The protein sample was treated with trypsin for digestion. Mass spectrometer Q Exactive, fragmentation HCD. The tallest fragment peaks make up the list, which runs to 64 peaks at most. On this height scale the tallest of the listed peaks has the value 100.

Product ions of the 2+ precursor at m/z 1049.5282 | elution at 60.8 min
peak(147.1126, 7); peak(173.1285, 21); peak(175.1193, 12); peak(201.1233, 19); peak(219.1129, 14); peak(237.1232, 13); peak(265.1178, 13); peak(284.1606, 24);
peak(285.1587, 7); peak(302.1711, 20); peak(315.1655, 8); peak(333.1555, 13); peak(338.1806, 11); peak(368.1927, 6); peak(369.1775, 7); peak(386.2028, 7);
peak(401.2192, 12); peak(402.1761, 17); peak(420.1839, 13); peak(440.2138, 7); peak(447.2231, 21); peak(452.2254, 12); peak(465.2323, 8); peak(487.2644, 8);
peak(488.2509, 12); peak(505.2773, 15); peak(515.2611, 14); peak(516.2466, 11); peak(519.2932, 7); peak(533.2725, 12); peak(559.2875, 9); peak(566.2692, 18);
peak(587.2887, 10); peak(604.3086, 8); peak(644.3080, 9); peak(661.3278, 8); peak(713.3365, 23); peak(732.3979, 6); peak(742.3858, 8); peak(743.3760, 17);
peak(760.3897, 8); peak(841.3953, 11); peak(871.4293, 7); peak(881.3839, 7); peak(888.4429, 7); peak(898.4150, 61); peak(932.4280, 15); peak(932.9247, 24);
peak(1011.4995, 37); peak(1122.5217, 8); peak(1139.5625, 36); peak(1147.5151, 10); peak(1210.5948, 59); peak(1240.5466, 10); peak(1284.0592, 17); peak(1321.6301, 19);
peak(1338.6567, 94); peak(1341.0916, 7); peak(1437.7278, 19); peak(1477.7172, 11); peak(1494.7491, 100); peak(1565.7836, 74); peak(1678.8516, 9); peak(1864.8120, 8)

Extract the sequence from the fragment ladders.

Precursor m/z 1049.5282, charge 2+, neutral mass 2097.042 Da.

For the y series, read from the C-terminus and start from water plus a proton (19.018):
y1 175.1193: +156.1015 = R
y2 338.1806: +163.0613 = Y
y3 452.2254: +114.0448 = N
y4 566.2692: +114.0438 = N
y5 713.3365: +147.0673 = F
y6 841.3953: +128.0588 = Q
y7 898.4150: +57.0197 = G
y8 1011.4995: +113.0845 = L/I
y9 1139.5625: +128.0630 = Q
y10 1210.5948: +71.0323 = A
y11 1338.6567: +128.0619 = Q
y12 1437.7278: +99.0711 = V
y13 1494.7491: +57.0213 = G
y14 1565.7836: +71.0345 = A
y15 1678.8516: +113.0680 = L/I
End of the y ladder to MH+: 419.20 = a gap (residues unknown)

b series, reading in from the N-terminus, initial value a proton (1.007):
b2 219.1129: +218.1056 = possibly A + F (order not shown)
b3 333.1555: +114.0426 = N
b4 420.1839: +87.0284 = S
b5 533.2725: +113.0886 = L/I
b6 604.3086: +71.0361 = A
b7 661.3278: +57.0192 = G

Reading, N- to C-terminus: <gap 218.1056>NSLAGVQAQLGQFNNYR (unresolved stretches are given as masses). L stands for leucine or isoleucine, which have the same mass.

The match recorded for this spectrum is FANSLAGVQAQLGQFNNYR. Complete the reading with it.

218.1056: FA, 218.106 by calculation
Calculated mass 2097.039 Da; observed 2097.042 Da.

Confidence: almost certain, 99%
Labelled peaks:
- 175.1193: y1
- 338.1806: y2
- 452.2254: y3
- 566.2692: y4
- 713.3365: y5
- 841.3953: y6
- 898.4150: y7
- 1011.4995: y8
- 1139.5625: y9
- 1210.5948: y10
- 1338.6567: y11
- 1437.7278: y12
- 1494.7491: y13
- 1565.7836: y14
- 1678.8516: y15
- 219.1129: b2
- 333.1555: b3
- 420.1839: b4
- 533.2725: b5
- 604.3086: b6
- 661.3278: b7
- 881.3839: y7-NH3
- 1122.5217: y9-NH3
- 1321.6301: y11-NH3
- 1477.7172: y13-NH3
- 402.1761: b4-H2O
- 515.2611: b5-H2O
- 516.2466: b5-NH3
- 587.2887: b6-NH3
- 644.3080: b7-NH3
- 742.3858: b8-H2O
- 743.3760: b8-NH3
- 871.4293: b9-NH3
- 505.2773: a5
- 173.1285: internal SL-CO
- 201.1233: internal SL
- 315.1655: internal NSL
- 386.2028: internal ANSL